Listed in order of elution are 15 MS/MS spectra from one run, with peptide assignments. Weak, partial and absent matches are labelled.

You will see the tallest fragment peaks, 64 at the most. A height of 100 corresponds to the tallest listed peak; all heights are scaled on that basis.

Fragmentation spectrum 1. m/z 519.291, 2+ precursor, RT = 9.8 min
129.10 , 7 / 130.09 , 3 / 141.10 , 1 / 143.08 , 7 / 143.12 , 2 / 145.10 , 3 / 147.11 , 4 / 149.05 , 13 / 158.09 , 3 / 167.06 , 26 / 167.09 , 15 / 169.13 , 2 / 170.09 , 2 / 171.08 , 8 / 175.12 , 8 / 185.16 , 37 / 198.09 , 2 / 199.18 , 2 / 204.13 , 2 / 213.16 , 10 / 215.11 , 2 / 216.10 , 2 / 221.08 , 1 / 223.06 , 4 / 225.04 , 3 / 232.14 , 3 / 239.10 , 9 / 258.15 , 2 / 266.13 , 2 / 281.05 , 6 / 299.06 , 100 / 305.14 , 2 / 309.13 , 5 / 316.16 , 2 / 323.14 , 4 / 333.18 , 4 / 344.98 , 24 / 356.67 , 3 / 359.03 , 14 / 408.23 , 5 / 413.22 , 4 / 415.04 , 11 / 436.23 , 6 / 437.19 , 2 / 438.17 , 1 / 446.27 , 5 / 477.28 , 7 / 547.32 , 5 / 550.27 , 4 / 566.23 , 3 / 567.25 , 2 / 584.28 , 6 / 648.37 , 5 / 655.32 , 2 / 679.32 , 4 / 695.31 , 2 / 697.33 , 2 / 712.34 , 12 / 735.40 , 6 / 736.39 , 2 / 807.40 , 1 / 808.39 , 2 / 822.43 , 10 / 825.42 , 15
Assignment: VILGAH(+57.02)NEK - 0.55; alternatively VILGAHNE(+57.02)K - 0.20
Positional isomers that this scan does not fully resolve.
Peak identities (top candidate): 129.10 (y1-H2O+); 130.09 (y1-NH3+); 147.11 (y1+); 185.16 (a2+); 213.16 (b2+); 258.15 (y2-H2O+); 323.14 (int. GAH(+57.02)); 356.67 (y6++); 413.22 (y7++); 436.23 (int. LGAH(+57.02)); 437.19 (int. GAH(+57.02)N); 438.17 (int. H(+57.02)NE); 567.25 (y4-NH3+); 584.28 (y4+); 655.32 (y5+); 695.31 (y6-NH3+); 712.34 (y6+); 808.39 (y7-NH3+); 825.42 (y7+)

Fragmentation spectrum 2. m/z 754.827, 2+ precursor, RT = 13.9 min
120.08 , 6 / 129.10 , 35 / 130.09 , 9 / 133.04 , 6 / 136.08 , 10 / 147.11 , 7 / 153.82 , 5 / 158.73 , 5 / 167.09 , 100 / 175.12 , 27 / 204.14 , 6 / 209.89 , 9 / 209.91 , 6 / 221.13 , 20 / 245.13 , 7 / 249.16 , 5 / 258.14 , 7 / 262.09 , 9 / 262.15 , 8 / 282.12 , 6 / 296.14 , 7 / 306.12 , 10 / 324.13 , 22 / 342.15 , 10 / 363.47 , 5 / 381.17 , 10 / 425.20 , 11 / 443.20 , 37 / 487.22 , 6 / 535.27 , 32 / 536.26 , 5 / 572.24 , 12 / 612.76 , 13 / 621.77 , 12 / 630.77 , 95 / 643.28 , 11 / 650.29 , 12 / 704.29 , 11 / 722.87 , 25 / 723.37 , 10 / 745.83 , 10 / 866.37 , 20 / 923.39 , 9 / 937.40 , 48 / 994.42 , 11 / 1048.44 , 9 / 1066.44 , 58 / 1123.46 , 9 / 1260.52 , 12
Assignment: TFH(+57.02)EASEDC(+57.02)ISR - 0.75
Peak identities: 120.08 (imm. F); 133.04 (imm. C(cam)); 175.12 (y1+); 221.13 (a2+); 245.13 (y2-NH3+); 262.15 (y2+); 296.14 (int. H(+57.02)E-CO); 306.12 (int. H(+57.02)E-H2O); 324.13 (int. H(+57.02)E); 342.15 (int. FH(+57.02)); 381.17 (y6-H2O++); 425.20 (b3-H2O+); 443.20 (b3+); 535.27 (y4+); 572.24 (b4+); 621.77 (y10-H2O++); 630.77 (y10++); 643.28 (b5+); 650.29 (y5+); 704.29 (y11++); 745.83 (precursor-H2O++); 866.37 (y7+); 937.40 (y8+); 1048.44 (y9-H2O+); 1066.44 (y9+); 1260.52 (y10+)

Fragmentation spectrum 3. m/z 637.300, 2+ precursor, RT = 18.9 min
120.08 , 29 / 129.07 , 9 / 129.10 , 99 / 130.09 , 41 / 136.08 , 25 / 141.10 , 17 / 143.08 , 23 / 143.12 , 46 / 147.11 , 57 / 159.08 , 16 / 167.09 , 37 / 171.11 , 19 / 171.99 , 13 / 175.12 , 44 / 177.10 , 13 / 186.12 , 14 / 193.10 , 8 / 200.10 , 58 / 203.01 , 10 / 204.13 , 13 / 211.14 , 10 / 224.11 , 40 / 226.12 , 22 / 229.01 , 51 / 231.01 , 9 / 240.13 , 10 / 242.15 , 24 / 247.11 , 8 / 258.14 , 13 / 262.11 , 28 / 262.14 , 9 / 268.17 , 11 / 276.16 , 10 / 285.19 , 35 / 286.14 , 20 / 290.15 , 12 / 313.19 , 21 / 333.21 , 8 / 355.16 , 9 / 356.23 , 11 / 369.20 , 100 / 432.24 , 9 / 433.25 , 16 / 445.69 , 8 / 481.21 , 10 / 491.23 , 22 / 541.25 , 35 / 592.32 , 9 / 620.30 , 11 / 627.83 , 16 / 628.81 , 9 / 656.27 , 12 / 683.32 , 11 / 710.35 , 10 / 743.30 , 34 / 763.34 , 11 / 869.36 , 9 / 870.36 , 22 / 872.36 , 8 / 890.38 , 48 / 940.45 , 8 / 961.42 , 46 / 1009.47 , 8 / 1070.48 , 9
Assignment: AAGLAFSDGDH(+57.02)R - 0.75
Peak identities: 120.08 (imm. F); 143.08 (b2+); 175.12 (y1+); 200.10 (b3+); 242.15 (int. AGL); 285.19 (a4+); 313.19 (b4+); 369.20 (y2+); 445.69 (y7++); 481.21 (y8++); 541.25 (y4+); 656.27 (y5+); 743.30 (y6+); 872.36 (y7-H2O+); 890.38 (y7+); 961.42 (y8+)

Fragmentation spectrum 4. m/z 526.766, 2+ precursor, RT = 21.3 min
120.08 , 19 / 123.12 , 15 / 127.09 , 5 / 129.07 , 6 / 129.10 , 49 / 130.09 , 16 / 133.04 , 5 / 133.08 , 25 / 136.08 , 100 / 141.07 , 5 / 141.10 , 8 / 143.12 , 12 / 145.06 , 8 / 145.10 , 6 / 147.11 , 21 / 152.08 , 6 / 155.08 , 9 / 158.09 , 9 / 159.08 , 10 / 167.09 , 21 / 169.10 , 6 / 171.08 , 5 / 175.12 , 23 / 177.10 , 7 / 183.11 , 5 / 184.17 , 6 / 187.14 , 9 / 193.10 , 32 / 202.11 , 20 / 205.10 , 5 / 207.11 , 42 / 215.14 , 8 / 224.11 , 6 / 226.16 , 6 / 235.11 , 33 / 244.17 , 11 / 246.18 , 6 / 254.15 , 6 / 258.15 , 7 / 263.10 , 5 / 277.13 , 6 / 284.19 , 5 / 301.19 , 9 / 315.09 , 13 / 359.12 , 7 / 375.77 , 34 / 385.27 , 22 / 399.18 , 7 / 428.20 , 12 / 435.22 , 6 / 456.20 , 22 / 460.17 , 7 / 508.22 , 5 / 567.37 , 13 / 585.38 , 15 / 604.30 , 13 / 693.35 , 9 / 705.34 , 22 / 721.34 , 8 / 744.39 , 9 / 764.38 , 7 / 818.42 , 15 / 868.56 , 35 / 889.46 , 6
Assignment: YALTGD(+57.02)EVK - 0.45; alternatively YALTGDE(+57.02)VK - 0.30
Positional isomers that this scan does not fully resolve.
Peak identities (top candidate): 129.10 (y1-H2O+); 130.09 (y1-NH3+); 136.08 (imm. Y); 147.11 (y1+); 207.11 (a2+); 235.11 (b2+); 246.18 (y2+); 359.12 (int. GD(+57.02)E); 460.17 (int. TGD(+57.02)E); 604.30 (y5+); 705.34 (y6+); 818.42 (y7+); 889.46 (y8+)

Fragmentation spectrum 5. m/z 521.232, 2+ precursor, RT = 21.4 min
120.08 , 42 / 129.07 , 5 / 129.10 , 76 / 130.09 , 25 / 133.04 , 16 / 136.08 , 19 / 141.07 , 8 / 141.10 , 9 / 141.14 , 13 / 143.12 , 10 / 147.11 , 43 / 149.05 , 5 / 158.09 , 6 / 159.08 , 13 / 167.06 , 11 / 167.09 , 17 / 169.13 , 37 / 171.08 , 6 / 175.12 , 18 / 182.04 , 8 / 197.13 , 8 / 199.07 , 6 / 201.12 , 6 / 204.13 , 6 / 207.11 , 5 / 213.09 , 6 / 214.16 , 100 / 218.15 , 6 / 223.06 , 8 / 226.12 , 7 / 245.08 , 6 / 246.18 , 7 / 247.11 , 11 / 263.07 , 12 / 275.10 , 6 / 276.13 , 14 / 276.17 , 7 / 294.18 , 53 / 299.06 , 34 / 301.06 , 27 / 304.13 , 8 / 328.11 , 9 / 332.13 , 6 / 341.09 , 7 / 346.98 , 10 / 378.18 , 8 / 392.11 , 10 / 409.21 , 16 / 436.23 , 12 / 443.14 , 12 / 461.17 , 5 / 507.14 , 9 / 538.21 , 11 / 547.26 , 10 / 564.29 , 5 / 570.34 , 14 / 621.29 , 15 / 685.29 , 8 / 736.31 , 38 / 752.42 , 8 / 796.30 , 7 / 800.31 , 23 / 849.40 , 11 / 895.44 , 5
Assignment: (+57.02)-ALDM(+15.99)EDFK - 0.90
Peak identities: 120.08 (imm. F); 129.07 (b1+); 129.10 (y1-H2O+); 130.09 (y1-NH3+); 147.11 (y1+); 214.16 (a2+); 276.17 (y2-H2O+); 294.18 (y2+); 392.11 (int. DM(+15.99)E); 409.21 (y3+); 507.14 (int. DM(+15.99)ED); 621.29 (y5-CH4SO+); 685.29 (y5+); 736.31 (y6-CH4SO+); 800.31 (y6+); 849.40 (y7-CH4SO+)

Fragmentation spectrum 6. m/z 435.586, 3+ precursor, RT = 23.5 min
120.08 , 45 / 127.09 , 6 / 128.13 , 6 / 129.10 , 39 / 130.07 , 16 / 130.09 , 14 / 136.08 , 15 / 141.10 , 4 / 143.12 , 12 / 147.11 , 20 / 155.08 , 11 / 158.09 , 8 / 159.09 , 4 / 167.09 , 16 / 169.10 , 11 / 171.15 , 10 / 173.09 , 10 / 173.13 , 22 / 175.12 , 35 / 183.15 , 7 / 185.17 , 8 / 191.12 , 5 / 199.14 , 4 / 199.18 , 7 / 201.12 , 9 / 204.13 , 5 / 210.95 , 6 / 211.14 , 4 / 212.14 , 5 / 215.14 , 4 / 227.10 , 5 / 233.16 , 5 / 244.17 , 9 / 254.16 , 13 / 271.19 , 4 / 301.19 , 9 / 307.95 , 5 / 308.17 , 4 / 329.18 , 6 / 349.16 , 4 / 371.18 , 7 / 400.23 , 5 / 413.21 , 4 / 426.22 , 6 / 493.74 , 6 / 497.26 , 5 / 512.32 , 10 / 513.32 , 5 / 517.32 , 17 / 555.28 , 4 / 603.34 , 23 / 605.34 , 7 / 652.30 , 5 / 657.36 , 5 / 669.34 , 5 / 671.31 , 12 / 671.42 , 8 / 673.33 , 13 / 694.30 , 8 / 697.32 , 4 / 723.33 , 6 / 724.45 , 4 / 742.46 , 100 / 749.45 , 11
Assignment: VD(+57.02)GPLPRPQLR - 0.35
Peak identities: 158.09 (y1-NH3+); 175.12 (y1+); 513.32 (y4+); 517.32 (y9++); 603.34 (y10++); 749.45 (y6-NH3+)

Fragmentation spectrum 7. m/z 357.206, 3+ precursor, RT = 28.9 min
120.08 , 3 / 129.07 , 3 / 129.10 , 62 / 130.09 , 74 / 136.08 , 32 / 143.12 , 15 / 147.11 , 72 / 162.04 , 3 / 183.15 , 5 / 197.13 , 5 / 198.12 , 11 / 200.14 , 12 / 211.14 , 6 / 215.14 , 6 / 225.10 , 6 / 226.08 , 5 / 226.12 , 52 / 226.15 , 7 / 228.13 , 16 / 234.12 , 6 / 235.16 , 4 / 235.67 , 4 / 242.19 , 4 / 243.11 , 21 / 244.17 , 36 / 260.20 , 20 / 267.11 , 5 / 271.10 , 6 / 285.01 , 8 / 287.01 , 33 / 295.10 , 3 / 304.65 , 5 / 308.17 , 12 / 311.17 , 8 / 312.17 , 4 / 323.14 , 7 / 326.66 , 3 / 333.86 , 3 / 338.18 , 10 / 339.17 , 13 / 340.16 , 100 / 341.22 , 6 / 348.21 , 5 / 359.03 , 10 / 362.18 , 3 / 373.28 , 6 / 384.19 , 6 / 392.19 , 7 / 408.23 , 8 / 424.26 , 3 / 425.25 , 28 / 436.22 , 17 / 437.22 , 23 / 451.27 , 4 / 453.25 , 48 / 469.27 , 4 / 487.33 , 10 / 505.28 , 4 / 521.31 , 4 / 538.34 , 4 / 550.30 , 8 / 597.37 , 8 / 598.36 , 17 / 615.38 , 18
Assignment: (+57.02)-IHELYLPK - 0.40; alternatively IH(+57.02)ELYLPK - 0.20
Positional isomers that this scan does not fully resolve.
Peak identities (top candidate): 129.10 (y1-H2O+); 130.09 (y1-NH3+); 136.08 (imm. Y); 143.12 (a1+); 147.11 (y1+); 226.15 (y2-H2O+); 244.17 (y2+); 308.17 (b2+); 437.22 (b3+); 453.25 (b7-H2O++); 550.30 (b4+)

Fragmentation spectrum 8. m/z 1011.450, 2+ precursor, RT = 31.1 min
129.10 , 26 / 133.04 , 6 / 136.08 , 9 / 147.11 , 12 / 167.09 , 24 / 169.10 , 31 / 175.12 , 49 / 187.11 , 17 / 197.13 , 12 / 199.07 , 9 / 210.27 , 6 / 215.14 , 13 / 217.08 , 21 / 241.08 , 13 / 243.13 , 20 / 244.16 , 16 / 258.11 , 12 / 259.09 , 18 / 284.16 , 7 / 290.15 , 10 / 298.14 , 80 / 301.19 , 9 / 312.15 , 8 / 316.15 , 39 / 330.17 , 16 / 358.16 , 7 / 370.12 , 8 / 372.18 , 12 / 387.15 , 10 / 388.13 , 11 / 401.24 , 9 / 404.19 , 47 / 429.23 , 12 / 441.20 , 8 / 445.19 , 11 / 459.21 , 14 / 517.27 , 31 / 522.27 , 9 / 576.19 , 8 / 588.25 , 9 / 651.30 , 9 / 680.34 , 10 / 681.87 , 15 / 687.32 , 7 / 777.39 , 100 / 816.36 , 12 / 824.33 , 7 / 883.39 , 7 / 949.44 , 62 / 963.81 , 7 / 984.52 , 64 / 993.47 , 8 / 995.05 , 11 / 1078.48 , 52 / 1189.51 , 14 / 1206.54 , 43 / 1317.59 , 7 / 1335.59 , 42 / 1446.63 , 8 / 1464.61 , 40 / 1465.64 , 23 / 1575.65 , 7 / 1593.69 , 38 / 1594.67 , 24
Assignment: VSEIEEEQED(+57.02)PYLNDR - 0.90
Peak identities: 136.08 (imm. Y); 169.10 (b2-H2O+); 175.12 (y1+); 187.11 (b2+); 199.07 (int. SE-H2O); 215.14 (int. EI-CO); 217.08 (int. SE); 241.08 (int. EE-H2O); 243.13 (int. EI); 258.11 (int. EQ); 259.09 (int. EE); 290.15 (y2+); 298.14 (b3-H2O+); 312.15 (int. SEI-H2O); 316.15 (b3+); 330.17 (int. SEI); 370.12 (int. EEE-H2O); 372.18 (int. EIE); 387.15 (int. EEQ); 388.13 (int. EEE); 401.24 (a4+); 404.19 (y3+); 429.23 (b4+); 459.21 (int. SEIE); 517.27 (y4+); 680.34 (y5+); 687.32 (b6+); 777.39 (y6+); 816.36 (b7+); 949.44 (y7+); 1078.48 (y8+); 1189.51 (y9-NH3+); 1206.54 (y9+); 1317.59 (y10-H2O+); 1335.59 (y10+); 1446.63 (y11-H2O+); 1464.61 (y11+); 1575.65 (y12-H2O+); 1593.69 (y12+)

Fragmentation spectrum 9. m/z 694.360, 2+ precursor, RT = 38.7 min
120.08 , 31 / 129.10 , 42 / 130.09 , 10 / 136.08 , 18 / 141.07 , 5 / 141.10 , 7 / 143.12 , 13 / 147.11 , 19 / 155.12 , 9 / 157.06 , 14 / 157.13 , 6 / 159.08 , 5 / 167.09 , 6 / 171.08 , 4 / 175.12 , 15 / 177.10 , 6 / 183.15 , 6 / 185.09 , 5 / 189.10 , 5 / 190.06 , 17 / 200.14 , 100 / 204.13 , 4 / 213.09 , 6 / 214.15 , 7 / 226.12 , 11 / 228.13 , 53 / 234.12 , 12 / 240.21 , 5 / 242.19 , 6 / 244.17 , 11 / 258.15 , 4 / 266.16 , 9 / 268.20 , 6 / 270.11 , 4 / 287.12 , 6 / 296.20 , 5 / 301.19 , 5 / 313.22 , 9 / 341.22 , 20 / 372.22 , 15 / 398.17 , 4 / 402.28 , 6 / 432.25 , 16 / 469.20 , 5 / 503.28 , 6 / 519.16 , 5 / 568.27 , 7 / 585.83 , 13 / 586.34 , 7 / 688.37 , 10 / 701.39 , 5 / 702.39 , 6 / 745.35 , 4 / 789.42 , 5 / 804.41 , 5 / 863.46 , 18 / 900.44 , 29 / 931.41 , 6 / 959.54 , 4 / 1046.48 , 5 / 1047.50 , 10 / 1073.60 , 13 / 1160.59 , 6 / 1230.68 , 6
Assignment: (+57.02)-AVLFPDGQAVGEK - 0.40
Peak identities: 120.08 (imm. F); 129.10 (y1-H2O+); 130.09 (y1-NH3+); 147.11 (y1+); 185.09 (int. PD-CO); 200.14 (a2+); 213.09 (int. PD); 228.13 (b2+); 258.15 (y2-H2O+); 270.11 (int. PDG); 313.22 (a3+); 341.22 (b3+); 398.17 (int. PDGQ); 432.25 (y4+); 469.20 (int. PDGQA); 503.28 (y5+); 568.27 (int. PDGQAV); 688.37 (y7+); 900.44 (y9+); 1047.50 (y10+); 1160.59 (y11+)

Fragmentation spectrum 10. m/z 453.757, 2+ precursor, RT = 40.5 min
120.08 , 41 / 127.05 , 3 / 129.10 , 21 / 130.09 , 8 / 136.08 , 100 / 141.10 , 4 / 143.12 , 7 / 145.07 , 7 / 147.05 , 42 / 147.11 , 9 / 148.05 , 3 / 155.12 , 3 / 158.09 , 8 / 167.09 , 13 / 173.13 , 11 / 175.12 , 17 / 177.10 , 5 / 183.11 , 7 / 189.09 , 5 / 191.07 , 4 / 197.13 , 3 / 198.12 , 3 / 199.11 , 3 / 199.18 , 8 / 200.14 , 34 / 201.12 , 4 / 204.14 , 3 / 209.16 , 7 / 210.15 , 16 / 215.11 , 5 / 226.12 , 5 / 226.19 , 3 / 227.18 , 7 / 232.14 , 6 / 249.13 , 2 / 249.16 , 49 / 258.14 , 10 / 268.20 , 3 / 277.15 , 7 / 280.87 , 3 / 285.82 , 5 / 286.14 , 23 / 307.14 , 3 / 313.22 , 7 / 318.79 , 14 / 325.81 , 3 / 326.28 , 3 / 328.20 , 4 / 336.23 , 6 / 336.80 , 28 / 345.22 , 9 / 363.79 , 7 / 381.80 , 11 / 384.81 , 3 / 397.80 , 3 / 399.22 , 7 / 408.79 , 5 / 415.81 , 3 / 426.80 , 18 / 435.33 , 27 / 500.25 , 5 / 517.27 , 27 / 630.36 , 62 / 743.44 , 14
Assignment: YLLD(+57.02)IGR - 0.90
Peak identities: 136.08 (imm. Y); 158.09 (y1-NH3+); 175.12 (y1+); 215.11 (y2-NH3+); 232.14 (y2+); 249.16 (a2+); 277.15 (b2+); 328.20 (y3-NH3+); 345.22 (y3+); 399.22 (int. LLD(+57.02)); 500.25 (y4-NH3+); 517.27 (y4+); 630.36 (y5+); 743.44 (y6+)

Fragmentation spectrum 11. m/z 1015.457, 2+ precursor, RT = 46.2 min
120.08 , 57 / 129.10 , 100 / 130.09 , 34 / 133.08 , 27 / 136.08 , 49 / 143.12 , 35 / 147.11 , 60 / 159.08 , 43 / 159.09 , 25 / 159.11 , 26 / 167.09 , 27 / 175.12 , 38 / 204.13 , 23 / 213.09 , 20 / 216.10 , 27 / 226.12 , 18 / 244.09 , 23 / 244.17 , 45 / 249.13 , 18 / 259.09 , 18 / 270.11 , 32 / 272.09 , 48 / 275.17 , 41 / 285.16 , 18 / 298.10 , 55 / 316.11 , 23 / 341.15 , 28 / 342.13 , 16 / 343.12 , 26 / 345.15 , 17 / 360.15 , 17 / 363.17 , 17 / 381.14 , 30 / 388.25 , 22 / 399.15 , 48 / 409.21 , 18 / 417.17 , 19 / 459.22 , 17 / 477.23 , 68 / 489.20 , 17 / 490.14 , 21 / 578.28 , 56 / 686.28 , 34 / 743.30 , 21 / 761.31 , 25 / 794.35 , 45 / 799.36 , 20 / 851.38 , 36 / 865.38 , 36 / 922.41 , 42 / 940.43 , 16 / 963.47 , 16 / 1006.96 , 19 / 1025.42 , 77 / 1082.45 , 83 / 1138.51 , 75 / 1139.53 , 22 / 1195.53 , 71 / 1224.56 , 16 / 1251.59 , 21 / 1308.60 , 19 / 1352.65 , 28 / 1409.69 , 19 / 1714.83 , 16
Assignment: EE(+57.02)TFNTLLC(+57.02)ASETGGSEK - 0.35; alternatively E(+57.02)ETFNTLLC(+57.02)ASETGGSEK - 0.30; alternatively (+57.02)-EETFNTLLC(+57.02)ASETGGSEK - 0.10
Positional isomers that this scan does not fully resolve.
Peak identities (top candidate): 120.08 (imm. F); 129.10 (y1-H2O+); 130.09 (y1-NH3+); 147.11 (y1+); 216.10 (int. TGG); 298.10 (b2-H2O+); 316.11 (b2+); 363.17 (int. TFN); 399.15 (b3-H2O+); 417.17 (b3+); 459.22 (y5-H2O+); 477.23 (y5+); 578.28 (y6+); 761.31 (b6-H2O+); 794.35 (y8+); 865.38 (y9+); 1006.96 (precursor-NH3++); 1025.42 (y10+); 1138.51 (y11+); 1251.59 (y12+); 1352.65 (y13+)

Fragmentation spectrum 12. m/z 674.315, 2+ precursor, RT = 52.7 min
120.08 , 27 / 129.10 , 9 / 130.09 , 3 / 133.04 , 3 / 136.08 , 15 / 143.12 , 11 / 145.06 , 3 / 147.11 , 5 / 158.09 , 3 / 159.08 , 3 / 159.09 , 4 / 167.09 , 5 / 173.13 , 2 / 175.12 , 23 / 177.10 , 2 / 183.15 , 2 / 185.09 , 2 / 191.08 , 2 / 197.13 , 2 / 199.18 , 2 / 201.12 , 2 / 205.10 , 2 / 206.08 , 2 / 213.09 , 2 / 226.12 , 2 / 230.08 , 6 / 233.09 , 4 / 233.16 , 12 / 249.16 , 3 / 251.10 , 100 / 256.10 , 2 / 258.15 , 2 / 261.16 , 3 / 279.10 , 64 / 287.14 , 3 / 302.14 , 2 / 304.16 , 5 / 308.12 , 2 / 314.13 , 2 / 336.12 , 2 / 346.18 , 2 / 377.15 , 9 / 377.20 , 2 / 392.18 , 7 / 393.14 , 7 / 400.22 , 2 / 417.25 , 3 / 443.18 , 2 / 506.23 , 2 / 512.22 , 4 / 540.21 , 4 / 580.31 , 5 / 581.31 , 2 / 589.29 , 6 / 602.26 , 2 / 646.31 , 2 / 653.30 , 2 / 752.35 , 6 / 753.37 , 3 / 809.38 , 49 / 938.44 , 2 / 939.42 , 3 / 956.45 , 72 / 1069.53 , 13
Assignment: DYIFGD(+57.02)YIER - 0.75
Peak identities: 120.08 (imm. F); 136.08 (imm. Y); 158.09 (y1-NH3+); 175.12 (y1+); 177.10 (int. FG-CO); 205.10 (int. FG); 230.08 (int. GD(+57.02)); 233.16 (int. IF-CO); 251.10 (a2+); 261.16 (int. IF); 279.10 (b2+); 287.14 (y2-NH3+); 304.16 (y2+); 308.12 (int. D(+57.02)Y-CO); 336.12 (int. D(+57.02)Y); 377.15 (int. FGD(+57.02)); 392.18 (b3+); 393.14 (int. GD(+57.02)Y); 400.22 (y3-NH3+); 417.25 (y3+); 506.23 (int. GD(+57.02)YI); 540.21 (int. FGD(+57.02)Y); 580.31 (y4+); 752.35 (y5+); 809.38 (y6+); 938.44 (y7-H2O+); 939.42 (y7-NH3+); 956.45 (y7+); 1069.53 (y8+)

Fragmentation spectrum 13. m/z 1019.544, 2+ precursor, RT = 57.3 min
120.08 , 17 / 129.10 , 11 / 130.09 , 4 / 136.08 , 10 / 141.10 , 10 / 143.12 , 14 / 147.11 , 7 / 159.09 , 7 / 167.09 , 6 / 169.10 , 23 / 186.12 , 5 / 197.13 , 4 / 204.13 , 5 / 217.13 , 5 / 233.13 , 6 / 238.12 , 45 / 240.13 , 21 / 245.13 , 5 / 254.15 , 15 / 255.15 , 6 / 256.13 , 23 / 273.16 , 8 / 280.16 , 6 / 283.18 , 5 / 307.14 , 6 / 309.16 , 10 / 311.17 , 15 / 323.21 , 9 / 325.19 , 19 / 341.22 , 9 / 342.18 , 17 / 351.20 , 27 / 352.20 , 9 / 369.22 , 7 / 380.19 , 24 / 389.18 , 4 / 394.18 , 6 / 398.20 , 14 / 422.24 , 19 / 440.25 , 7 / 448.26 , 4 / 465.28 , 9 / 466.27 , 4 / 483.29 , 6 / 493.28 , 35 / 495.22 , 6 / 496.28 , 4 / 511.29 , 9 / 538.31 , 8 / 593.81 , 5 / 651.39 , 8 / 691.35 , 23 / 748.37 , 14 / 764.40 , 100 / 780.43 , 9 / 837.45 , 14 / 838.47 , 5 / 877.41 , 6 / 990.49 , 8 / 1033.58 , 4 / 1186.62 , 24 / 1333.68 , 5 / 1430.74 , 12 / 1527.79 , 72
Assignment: AAPASIPPFPVLE(+57.02)PVTSC(+57.02)K - 0.70
Peak identities: 120.08 (imm. F); 129.10 (y1-H2O+); 130.09 (y1-NH3+); 141.10 (int. AP-CO); 147.11 (y1+); 169.10 (int. AP); 197.13 (int. PV); 217.13 (int. PF-CO); 238.12 (int. PAS-H2O); 240.13 (b3+); 245.13 (int. PF); 256.13 (int. PAS); 283.18 (a4+); 307.14 (y2+); 311.17 (b4+); 342.18 (int. PPF); 369.22 (int. PASI); 380.19 (b5-H2O+); 394.18 (y3+); 398.20 (b5+); 466.27 (int. PASIP); 483.29 (a6+); 493.28 (b6-H2O+); 495.22 (y4+); 496.28 (int. PVLE(+57.02)); 511.29 (b6+); 538.31 (int. PPFPV); 593.81 (y10++); 651.39 (int. PPFPVL); 691.35 (y6+); 764.40 (y13++); 877.41 (y7+); 990.49 (y8+); 1186.62 (y10+); 1333.68 (y11+); 1430.74 (y12+); 1527.79 (y13+)

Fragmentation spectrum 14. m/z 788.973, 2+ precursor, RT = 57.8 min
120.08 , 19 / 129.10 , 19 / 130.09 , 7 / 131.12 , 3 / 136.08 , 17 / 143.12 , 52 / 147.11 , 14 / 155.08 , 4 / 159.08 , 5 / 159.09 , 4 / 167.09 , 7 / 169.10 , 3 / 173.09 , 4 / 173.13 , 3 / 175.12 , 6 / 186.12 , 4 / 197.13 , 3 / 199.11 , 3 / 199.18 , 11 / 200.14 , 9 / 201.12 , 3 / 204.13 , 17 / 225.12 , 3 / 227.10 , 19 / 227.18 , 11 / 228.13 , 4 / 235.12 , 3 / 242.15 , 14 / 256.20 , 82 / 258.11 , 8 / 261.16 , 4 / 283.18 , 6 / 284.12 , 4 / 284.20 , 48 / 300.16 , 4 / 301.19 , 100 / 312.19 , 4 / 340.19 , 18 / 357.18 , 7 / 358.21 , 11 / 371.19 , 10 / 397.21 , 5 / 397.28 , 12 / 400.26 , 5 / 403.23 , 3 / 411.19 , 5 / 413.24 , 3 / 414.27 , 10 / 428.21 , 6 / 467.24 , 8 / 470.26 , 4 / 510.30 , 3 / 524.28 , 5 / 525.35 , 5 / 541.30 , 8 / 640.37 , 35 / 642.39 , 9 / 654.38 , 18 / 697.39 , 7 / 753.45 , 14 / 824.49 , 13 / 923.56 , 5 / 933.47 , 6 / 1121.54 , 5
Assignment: (+57.02)-LLLQEVALPEIPGK - 0.75
Peak identities: 129.10 (y1-H2O+); 130.09 (y1-NH3+); 143.12 (a1+); 147.11 (y1+); 155.08 (int. PG); 186.12 (y2-H2O+); 199.11 (int. PE-CO); 199.18 (int. LL-CO); 204.13 (y2+); 227.10 (int. PE); 227.18 (int. LL); 242.15 (int. LQ); 256.20 (a2+); 258.11 (int. QE); 283.18 (y3-H2O+); 284.20 (b2+); 300.16 (int. EVA); 301.19 (y3+); 340.19 (int. LPE); 357.18 (int. QEV); 371.19 (int. LQE); 397.21 (int. EIPG); 397.28 (b3+); 413.24 (int. EVAL); 414.27 (y4+); 428.21 (int. QEVA); 470.26 (int. LQEV); 525.35 (b4+); 640.37 (y6+); 654.38 (b5+); 753.45 (b6+); 824.49 (b7+); 923.56 (y9+)

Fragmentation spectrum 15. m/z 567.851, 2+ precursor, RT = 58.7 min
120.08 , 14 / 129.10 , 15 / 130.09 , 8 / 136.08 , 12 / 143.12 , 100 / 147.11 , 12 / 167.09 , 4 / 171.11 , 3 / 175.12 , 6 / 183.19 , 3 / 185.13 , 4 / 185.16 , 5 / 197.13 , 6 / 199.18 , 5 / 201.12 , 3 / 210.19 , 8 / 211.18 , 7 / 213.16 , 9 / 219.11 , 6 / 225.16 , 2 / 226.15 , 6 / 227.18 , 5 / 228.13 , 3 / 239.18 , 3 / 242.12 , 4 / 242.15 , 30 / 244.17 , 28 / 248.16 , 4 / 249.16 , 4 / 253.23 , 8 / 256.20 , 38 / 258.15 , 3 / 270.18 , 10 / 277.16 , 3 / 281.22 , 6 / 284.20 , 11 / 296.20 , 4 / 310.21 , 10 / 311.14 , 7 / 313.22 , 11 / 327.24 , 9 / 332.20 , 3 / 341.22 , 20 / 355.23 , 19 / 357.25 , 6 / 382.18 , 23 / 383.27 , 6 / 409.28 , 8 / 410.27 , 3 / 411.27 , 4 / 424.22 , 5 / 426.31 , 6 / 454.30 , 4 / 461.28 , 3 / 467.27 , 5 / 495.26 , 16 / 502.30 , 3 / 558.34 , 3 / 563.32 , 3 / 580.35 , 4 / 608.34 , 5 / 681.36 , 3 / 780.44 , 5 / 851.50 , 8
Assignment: (+57.02)-ILAFYLLPK - 0.90
Peak identities: 120.08 (imm. F); 129.10 (y1-H2O+); 130.09 (y1-NH3+); 136.08 (imm. Y); 143.12 (a1+); 147.11 (y1+); 171.11 (b1+); 185.13 (int. LA); 199.18 (int. LL-CO); 219.11 (int. AF); 226.15 (y2-H2O+); 227.18 (int. LL); 244.17 (y2+); 249.16 (int. YL-CO); 256.20 (a2+); 277.16 (int. YL); 284.20 (b2+); 311.14 (int. FY); 327.24 (a3+); 332.20 (int. LAF); 355.23 (b3+); 357.25 (y3+); 382.18 (int. AFY); 424.22 (int. FYL); 495.26 (int. LAFY); 502.30 (b4+); 851.50 (y7+)

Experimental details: The protease used was trypsin. Run on Q Exactive HF, fragmented with HCD.